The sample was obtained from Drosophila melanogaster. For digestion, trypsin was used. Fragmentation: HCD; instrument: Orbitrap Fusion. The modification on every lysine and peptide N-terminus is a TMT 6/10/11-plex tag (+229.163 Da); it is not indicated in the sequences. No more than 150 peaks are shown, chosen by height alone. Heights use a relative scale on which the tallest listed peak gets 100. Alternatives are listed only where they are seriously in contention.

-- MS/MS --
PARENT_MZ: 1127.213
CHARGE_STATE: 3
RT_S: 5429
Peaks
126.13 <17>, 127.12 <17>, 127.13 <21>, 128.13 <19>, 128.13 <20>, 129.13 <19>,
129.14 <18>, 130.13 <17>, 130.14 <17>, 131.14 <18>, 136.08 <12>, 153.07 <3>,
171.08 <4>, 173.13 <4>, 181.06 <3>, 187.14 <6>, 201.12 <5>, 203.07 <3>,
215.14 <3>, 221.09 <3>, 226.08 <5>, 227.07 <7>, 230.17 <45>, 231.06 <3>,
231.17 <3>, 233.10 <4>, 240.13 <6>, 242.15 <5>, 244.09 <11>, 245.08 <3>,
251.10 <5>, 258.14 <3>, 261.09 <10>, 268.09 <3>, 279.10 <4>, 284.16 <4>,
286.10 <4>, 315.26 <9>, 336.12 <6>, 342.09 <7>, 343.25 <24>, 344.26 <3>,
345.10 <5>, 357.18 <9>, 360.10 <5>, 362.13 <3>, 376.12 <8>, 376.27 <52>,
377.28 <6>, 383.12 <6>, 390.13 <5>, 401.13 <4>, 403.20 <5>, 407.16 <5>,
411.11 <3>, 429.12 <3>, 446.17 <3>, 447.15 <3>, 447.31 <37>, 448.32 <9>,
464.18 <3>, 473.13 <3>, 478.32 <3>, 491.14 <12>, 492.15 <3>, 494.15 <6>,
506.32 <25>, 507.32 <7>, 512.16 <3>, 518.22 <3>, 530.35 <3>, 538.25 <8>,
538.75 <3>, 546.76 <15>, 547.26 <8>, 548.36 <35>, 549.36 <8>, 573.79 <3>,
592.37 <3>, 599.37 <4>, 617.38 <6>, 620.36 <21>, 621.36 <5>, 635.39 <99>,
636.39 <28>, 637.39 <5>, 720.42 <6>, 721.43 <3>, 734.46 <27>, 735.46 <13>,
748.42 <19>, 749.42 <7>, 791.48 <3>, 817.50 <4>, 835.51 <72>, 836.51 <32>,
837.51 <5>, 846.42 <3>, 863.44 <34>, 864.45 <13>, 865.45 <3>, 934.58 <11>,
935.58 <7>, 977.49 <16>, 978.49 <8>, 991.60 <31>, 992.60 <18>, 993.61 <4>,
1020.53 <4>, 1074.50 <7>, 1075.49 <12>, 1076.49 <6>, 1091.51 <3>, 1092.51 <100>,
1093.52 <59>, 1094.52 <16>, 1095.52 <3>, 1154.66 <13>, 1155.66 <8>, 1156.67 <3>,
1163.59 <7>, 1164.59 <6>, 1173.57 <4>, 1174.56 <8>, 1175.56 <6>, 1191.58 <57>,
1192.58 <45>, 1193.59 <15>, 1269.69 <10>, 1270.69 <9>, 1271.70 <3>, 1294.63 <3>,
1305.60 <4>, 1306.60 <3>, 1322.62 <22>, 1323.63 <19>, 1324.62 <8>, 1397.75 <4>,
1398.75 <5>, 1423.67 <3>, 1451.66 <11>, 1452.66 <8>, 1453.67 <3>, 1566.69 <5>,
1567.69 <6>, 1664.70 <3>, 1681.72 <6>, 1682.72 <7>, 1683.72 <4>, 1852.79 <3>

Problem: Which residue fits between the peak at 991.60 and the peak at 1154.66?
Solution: The residue matching the gap of 163.06 is tyrosine (Y), residue mass 163.06.

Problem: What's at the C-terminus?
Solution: Lysine, written K.

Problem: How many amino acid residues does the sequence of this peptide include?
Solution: 26 amino acid residues.

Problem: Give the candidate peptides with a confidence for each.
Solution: LYNQDNDVMEDDSTLQDYGVTVSTAK
Confidence: high

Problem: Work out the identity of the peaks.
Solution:
mz,ion
126.13,reporter ion
127.12,reporter ion
127.13,reporter ion
128.13,reporter ion
128.13,reporter ion
129.13,reporter ion
129.14,reporter ion
130.13,reporter ion
130.14,reporter ion
131.14,reporter ion
136.08,imm Y
173.13,internal VT-CO
187.14,internal TL-CO
201.12,internal VT
203.07,internal DS
215.14,internal TL
221.09,internal YG
227.07,internal ED-H2O
230.17,tag ion
231.06,internal DD
231.17,tag ion isotope
233.10,internal ME-CO
240.13,internal GVT-H2O
242.15,internal LQ
244.09,internal QD
245.08,internal ED
251.10,internal DY-CO
258.14,internal GVT
261.09,internal ME
279.10,internal DY
315.26,a1
336.12,internal DYG
342.09,internal EDD-H2O
343.25,b1
344.26,b1 isotope
345.10,internal DND
357.18,internal LQD
360.10,internal EDD
376.12,internal MED
376.27,y1
377.28,y1 isotope
407.16,internal QDY
447.31,y2
448.32,y2 isotope
464.18,internal QDYG
478.32,a2
491.14,internal MEDD
492.15,internal MEDD isotope
506.32,b2
507.32,b2 isotope
530.35,y3-H2O
548.36,y3
549.36,y3 isotope
592.37,a3
617.38,y4-H2O
620.36,b3
621.36,b3 isotope
635.39,y4
636.39,y4 isotope
720.42,a4
721.43,a4 isotope
734.46,y5
735.46,y5 isotope
748.42,b4
749.42,b4 isotope
817.50,y6-H2O
835.51,y6
836.51,y6 isotope
837.51,y6 2nd isotope
846.42,b5-NH3
863.44,b5
864.45,b5 isotope
865.45,b5 2nd isotope
934.58,y7
935.58,y7 isotope
977.49,b6
978.49,b6 isotope
991.60,y8
992.60,y8 isotope
993.61,y8 2nd isotope
1074.50,b7-H2O
1075.49,b7-NH3
1076.49,b7-NH3 isotope
1092.51,b7
1093.52,b7 isotope
1094.52,b7 2nd isotope
1095.52,b7 3rd isotope
1154.66,y9
1155.66,y9 isotope
1156.67,y9 2nd isotope
1163.59,a8
1164.59,a8 isotope
1173.57,b8-H2O
1174.56,b8-NH3
1175.56,b8-NH3 isotope
1191.58,b8
1192.58,b8 isotope
1193.59,b8 2nd isotope
1269.69,y10
1270.69,y10 isotope
1271.70,y10 2nd isotope
1294.63,a9
1305.60,b9-NH3
1306.60,b9-NH3 isotope
1322.62,b9
1323.63,b9 isotope
1324.62,b9 2nd isotope
1397.75,y11
1398.75,y11 isotope
1423.67,a10
1451.66,b10
1452.66,b10 isotope
1453.67,b10 2nd isotope
1566.69,b11
1567.69,b11 isotope
1664.70,b12-NH3
1681.72,b12
1682.72,b12 isotope
1683.72,b12 2nd isotope
1852.79,b14-NH3

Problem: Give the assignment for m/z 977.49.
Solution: Ion b6 is the peak at m/z 977.49: the first 6 residues (LYNQDN), charge 1+.